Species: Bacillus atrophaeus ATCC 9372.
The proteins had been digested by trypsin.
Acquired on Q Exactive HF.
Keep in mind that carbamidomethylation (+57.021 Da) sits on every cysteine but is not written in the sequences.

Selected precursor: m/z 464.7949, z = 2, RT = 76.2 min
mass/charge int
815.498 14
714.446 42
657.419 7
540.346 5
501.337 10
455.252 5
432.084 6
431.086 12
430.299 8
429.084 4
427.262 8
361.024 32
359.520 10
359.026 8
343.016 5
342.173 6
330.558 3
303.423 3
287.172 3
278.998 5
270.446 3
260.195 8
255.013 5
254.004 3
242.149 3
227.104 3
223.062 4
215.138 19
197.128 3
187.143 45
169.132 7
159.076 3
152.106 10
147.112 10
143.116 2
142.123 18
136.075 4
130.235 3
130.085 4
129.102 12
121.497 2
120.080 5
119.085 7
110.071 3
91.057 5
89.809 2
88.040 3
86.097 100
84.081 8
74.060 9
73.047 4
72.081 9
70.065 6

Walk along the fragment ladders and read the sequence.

The precursor's neutral mass is 927.575 Da, given m/z 464.7949 and charge 2+.

y series (read from the C-terminus; start 19.018, water plus a proton):
y1 147.112: +128.094 = K
y2 260.195: +113.083 = L/I
y4 430.299: +170.104 = maybe A + V, or G + L/I; order not shown
y5 501.337: +71.038 = A
y? 657.419: +156.082 = maybe R, or G + V; order not shown
y? 714.446: +57.027 = G
y? 815.498: +101.052 = T
Interval from the last y ion to the full peptide (MH+): 113.08 = L/I

Putting the steps together: LTG(156.082 Da)A(170.104 Da)LK. This is not a full sequence. Mass does not tell L from I, so L stands for either.

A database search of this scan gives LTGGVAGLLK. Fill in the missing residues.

Gap 156.082 -> GV (156.090)
Gap 170.104 -> GL (170.106)
Whole peptide: calculated 927.575 Da, measured 927.575.

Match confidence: 99%
Ion assignments:
* 147.112 = y1
* 260.195 = y2
* 430.299 = y4
* 501.337 = y5
* 657.419 = y7
* 714.446 = y8
* 815.498 = y9
* 215.138 = b2
* 129.102 = y1-H2O
* 130.085 = y1-NH3
* 197.128 = b2-H2O
* 187.143 = a2
* 159.076 = TG internal
* 242.149 = AGL internal
* 72.081 = immonium V
* 74.060 = immonium T
* 84.081 = immonium K-NH3
* 86.097 = immonium L/I